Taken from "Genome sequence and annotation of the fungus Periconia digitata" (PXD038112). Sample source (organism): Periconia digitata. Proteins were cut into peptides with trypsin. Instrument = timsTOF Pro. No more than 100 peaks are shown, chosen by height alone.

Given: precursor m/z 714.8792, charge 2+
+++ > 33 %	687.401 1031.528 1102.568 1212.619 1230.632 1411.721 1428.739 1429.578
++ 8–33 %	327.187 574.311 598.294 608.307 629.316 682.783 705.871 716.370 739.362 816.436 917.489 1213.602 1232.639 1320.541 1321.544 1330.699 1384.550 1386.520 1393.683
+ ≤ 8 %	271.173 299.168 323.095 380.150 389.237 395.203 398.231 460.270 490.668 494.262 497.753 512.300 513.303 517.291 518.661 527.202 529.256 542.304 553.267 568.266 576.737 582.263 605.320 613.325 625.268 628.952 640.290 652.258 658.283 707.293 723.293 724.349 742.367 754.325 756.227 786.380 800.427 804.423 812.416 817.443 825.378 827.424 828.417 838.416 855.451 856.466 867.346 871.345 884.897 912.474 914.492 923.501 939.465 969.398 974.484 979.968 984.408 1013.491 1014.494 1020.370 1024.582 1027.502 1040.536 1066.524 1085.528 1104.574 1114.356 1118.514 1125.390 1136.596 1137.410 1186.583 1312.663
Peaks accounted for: y3 (389.237) | y4 (460.270) | y5 (517.291) | y6 (574.311) | y7 (687.401) | y8 (816.436) | y9 (917.489) | y10 (1031.528) | y11 (1102.568) | y12 (1230.632) | b4 (398.231) | b6 (613.325) | b7 (742.367) | b8 (855.451) | b9 (912.474) | b11 (1040.536) | y11-NH3 (1085.528) | y12-H2O (1212.619) | y12-NH3 (1213.602) | y13-NH3 (1312.663) | b5-H2O (494.262) | b7-H2O (724.349) | b8-NH3 (838.416) | b12-NH3 (1136.596) | precursor-H2O²⁺ (705.871) | int. VQA (299.168) | y8 13C (817.443)
Interpretation: VVQANTEIGGAIEK
Posterior probability: 0.99
Modified residues: none
Calculated monoisotopic mass: 1427.7620 Da
Precursor mass error: -12.7 ppm
Intensity explained: 48%
Cleavages seen: 10 of 13
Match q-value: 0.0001
Source protein: t-SNARE coiled-coil homology domain-containing protein (PDIGIT_LOCUS8961, A0A9W4UG63)
Protein positions: 264-277
Organism: Periconia digitata
Neutral mass: 1427.744 Da
Order taken from the database: I12-K14